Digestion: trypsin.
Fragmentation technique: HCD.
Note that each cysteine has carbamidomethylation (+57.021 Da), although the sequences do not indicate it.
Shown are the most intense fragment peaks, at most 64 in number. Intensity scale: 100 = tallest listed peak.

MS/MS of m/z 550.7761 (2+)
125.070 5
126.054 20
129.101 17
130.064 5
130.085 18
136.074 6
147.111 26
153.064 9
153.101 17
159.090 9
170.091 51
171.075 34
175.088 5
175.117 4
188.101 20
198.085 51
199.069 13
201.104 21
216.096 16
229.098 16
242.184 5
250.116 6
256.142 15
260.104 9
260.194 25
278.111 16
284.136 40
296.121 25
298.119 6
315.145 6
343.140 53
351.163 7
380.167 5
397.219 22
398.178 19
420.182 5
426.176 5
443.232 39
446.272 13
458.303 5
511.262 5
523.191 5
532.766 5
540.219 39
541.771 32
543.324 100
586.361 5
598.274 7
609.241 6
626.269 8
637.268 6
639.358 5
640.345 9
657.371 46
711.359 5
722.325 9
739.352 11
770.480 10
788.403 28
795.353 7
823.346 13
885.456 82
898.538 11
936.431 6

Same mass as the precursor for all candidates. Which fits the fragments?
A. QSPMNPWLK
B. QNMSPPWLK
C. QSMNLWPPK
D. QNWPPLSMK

Choose A, QSPMNPWLK.

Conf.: almost certain
What each peak is:
y4 543.324
y7 885.456
internal PMN 343.140
b2-18 198.085
y5 657.371
internal PW 284.136
y7(2+) 443.232
b5-18 540.219
prec-18(2+) 541.771
y6 788.403
y1 147.111
b3-17 296.121
y2 260.194
internal PWL 397.219
internal PM-28 201.104
a2 188.101
internal NPW 398.178
y1-17 130.085
y1-18 129.101
internal PM 229.098
b2 216.096
internal PW-28 256.142
b2-17 199.069
y3 446.272
b7-18 823.346
internal PMNPWL 739.352
immonium W 159.090
y5-17 640.345
internal PMNPW 626.269
b8-18 936.431
b6-18 637.268
b4-18 426.176
y2-18 242.184
internal NPWL 511.262